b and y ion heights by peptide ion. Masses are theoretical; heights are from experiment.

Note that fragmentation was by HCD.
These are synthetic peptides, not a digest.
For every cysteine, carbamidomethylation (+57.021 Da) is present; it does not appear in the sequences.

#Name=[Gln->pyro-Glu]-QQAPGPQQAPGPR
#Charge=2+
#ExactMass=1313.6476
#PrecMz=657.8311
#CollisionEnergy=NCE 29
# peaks
Mz 240.098 ab 6 annotation b2 | Mz 311.135 ab 4 annotation b3 | Mz 408.188 ab 1 annotation b4 | Mz 425.730 ab 11 annotation y8²⁺ | Mz 426.246 ab 16 annotation y4
Mz 454.241 ab 3 annotation y9²⁺ | Mz 465.209 ab 1 annotation b5 | Mz 497.283 ab 6 annotation y5 | Mz 502.767 ab 100 annotation y10²⁺ | Mz 538.286 ab 8 annotation y11²⁺
Mz 562.262 ab 1 annotation b6 | Mz 625.342 ab 6 annotation y6 | Mz 850.453 ab 6 annotation y8 | Mz 889.416 ab 1 annotation b9 | Mz 907.474 ab 5 annotation y9
Mz 1004.527 ab 8 annotation y10

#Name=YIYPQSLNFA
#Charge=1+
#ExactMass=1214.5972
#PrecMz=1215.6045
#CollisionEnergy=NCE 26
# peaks
Mz 277.155 ab 7 annotation b2 | Mz 351.166 ab 1 annotation y3 | Mz 440.218 ab 5 annotation b3 | Mz 537.271 ab 2 annotation b4 | Mz 551.282 ab 3 annotation y5
Mz 665.329 ab 4 annotation b5 | Mz 679.341 ab 2 annotation y6 | Mz 752.361 ab 9 annotation b6 | Mz 776.394 ab 100 annotation y7 | Mz 865.445 ab 10 annotation b7
Mz 939.457 ab 36 annotation y8 | Mz 979.488 ab 6 annotation b8 | Mz 1126.557 ab 9 annotation b9

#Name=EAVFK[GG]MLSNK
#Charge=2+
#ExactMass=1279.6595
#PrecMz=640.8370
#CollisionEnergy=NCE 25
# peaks
Mz 147.113 ab 20 annotation y1 | Mz 201.087 ab 47 annotation b2 | Mz 261.156 ab 29 annotation y2 | Mz 300.155 ab 28 annotation b3 | Mz 348.188 ab 68 annotation y3
Mz 461.272 ab 34 annotation y4 | Mz 491.263 ab 64 annotation y7²⁺ | Mz 540.797 ab 73 annotation y8²⁺ | Mz 576.316 ab 12 annotation y9²⁺ | Mz 592.312 ab 61 annotation y5
Mz 689.362 ab 13 annotation b5 | Mz 820.402 ab 10 annotation b6 | Mz 834.450 ab 62 annotation y6 | Mz 933.486 ab 17 annotation b7 | Mz 981.519 ab 100 annotation y7
Mz 1080.587 ab 29 annotation y8

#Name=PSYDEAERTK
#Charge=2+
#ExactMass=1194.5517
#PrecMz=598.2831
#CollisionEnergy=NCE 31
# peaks
Mz 147.113 ab 13 annotation y1 | Mz 185.092 ab 60 annotation b2 | Mz 248.160 ab 6 annotation y2 | Mz 348.155 ab 10 annotation b3 | Mz 404.262 ab 15 annotation y3
Mz 424.709 ab 4 annotation y7²⁺ | Mz 463.182 ab 32 annotation b4 | Mz 474.707 ab 5 annotation b8²⁺ | Mz 506.241 ab 32 annotation y8²⁺ | Mz 525.230 ab 5 annotation b9²⁺
Mz 533.304 ab 14 annotation y4 | Mz 549.757 ab 46 annotation y9²⁺ | Mz 592.225 ab 8 annotation b5 | Mz 604.341 ab 39 annotation y5 | Mz 733.384 ab 52 annotation y6
Mz 792.305 ab 2 annotation b7 | Mz 848.411 ab 62 annotation y7 | Mz 948.406 ab 5 annotation b8 | Mz 1011.474 ab 75 annotation y8 | Mz 1098.506 ab 100 annotation y9

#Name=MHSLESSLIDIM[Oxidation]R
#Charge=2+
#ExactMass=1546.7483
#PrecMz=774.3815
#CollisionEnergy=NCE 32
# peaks
Mz 175.119 ab 7 annotation y1 | Mz 269.107 ab 100 annotation b2 | Mz 322.154 ab 2 annotation y2 | Mz 356.139 ab 24 annotation b3 | Mz 435.238 ab 11 annotation y3
Mz 469.223 ab 4 annotation b4 | Mz 550.265 ab 6 annotation y4 | Mz 598.265 ab 7 annotation b5 | Mz 685.297 ab 3 annotation b6 | Mz 708.861 ab 13 annotation y12²⁺
Mz 772.329 ab 2 annotation b7 | Mz 776.433 ab 1 annotation y6 | Mz 863.466 ab 4 annotation y7 | Mz 885.413 ab 1 annotation b8 | Mz 950.498 ab 11 annotation y8
Mz 1079.540 ab 10 annotation y9 | Mz 1113.525 ab 2 annotation b10 | Mz 1192.624 ab 9 annotation y10 | Mz 1279.656 ab 24 annotation y11

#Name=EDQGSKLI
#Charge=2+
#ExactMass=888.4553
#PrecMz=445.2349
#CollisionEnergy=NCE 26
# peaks
Mz 132.102 ab 89 annotation y1 | Mz 245.077 ab 21 annotation b2 | Mz 245.186 ab 19 annotation y2 | Mz 323.200 ab 30 annotation y6²⁺ | Mz 373.281 ab 31 annotation y3
Mz 460.313 ab 16 annotation y4 | Mz 517.334 ab 100 annotation y5 | Mz 645.284 ab 12 annotation b6 | Mz 645.393 ab 16 annotation y6 | Mz 758.368 ab 40 annotation b7

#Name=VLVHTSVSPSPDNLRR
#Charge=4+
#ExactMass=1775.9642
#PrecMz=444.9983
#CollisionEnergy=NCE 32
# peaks
Mz 175.119 ab 18 annotation y1 | Mz 213.160 ab 10 annotation b2 | Mz 279.677 ab 31 annotation y4²⁺ | Mz 318.842 ab 16 annotation y8³⁺ | Mz 337.191 ab 3 annotation y5²⁺
Mz 385.717 ab 50 annotation y6²⁺ | Mz 429.233 ab 36 annotation y7²⁺ | Mz 449.287 ab 5 annotation b4 | Mz 477.759 ab 100 annotation y8²⁺ | Mz 489.255 ab 30 annotation y13³⁺
Mz 521.275 ab 47 annotation y9²⁺ | Mz 522.278 ab 7 annotation y14³⁺ | Mz 550.335 ab 4 annotation b5 | Mz 558.347 ab 9 annotation y4 | Mz 559.973 ab 4 annotation y15³⁺
Mz 570.810 ab 11 annotation y10²⁺ | Mz 614.326 ab 33 annotation y11²⁺ | Mz 637.367 ab 10 annotation b6 | Mz 664.849 ab 56 annotation y12²⁺ | Mz 673.374 ab 1 annotation y5
Mz 733.379 ab 8 annotation y13²⁺ | Mz 736.435 ab 3 annotation b7 | Mz 770.427 ab 4 annotation y6 | Mz 823.467 ab 2 annotation b8 | Mz 857.459 ab 1 annotation y7
Mz 954.512 ab 1 annotation y8

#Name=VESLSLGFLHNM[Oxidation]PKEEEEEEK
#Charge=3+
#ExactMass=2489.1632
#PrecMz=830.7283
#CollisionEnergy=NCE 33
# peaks
Mz 147.113 ab 27 annotation y1 | Mz 229.118 ab 100 annotation b2 | Mz 276.155 ab 21 annotation y2 | Mz 316.150 ab 51 annotation b3 | Mz 405.198 ab 12 annotation y3
Mz 534.241 ab 19 annotation y4 | Mz 663.283 ab 10 annotation y5 | Mz 772.830 ab 27 annotation y12²⁺ | Mz 792.326 ab 10 annotation y6 | Mz 829.372 ab 21 annotation y13²⁺
Mz 902.907 ab 10 annotation y14²⁺ | Mz 921.368 ab 15 annotation y7 | Mz 931.417 ab 48 annotation y15²⁺ | Mz 978.972 ab 7 annotation b17²⁺ | Mz 987.959 ab 18 annotation y16²⁺
Mz 1031.475 ab 36 annotation y17²⁺ | Mz 1049.463 ab 7 annotation y8 | Mz 1131.533 ab 27 annotation y19²⁺ | Mz 1146.516 ab 67 annotation y9 | Mz 1407.594 ab 15 annotation y11
Mz 1544.653 ab 13 annotation y12

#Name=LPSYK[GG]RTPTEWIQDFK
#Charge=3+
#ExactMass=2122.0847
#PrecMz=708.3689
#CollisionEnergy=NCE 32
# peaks
Mz 147.113 ab 30 annotation y1 | Mz 211.144 ab 15 annotation b2 | Mz 294.181 ab 100 annotation y2 | Mz 298.176 ab 4 annotation b3 | Mz 409.208 ab 18 annotation y3
Mz 418.719 ab 2 annotation y6²⁺ | Mz 480.767 ab 2 annotation b7²⁺ | Mz 537.267 ab 20 annotation y4 | Mz 632.814 ab 4 annotation y10²⁺ | Mz 644.338 ab 5 annotation b10²⁺
Mz 650.351 ab 18 annotation y5 | Mz 703.377 ab 3 annotation b5 | Mz 710.865 ab 8 annotation y11²⁺ | Mz 737.378 ab 20 annotation b11²⁺ | Mz 793.920 ab 6 annotation b12²⁺
Mz 831.934 ab 12 annotation y12²⁺ | Mz 836.430 ab 15 annotation y6 | Mz 913.465 ab 25 annotation y13²⁺ | Mz 915.463 ab 7 annotation b14²⁺ | Mz 956.981 ab 79 annotation y14²⁺
Mz 960.526 ab 4 annotation b7 | Mz 965.473 ab 8 annotation y7 | Mz 1005.508 ab 43 annotation y15²⁺ | Mz 1066.520 ab 3 annotation y8 | Mz 1163.573 ab 7 annotation y9
Mz 1264.621 ab 7 annotation y10 | Mz 1473.749 ab 4 annotation b11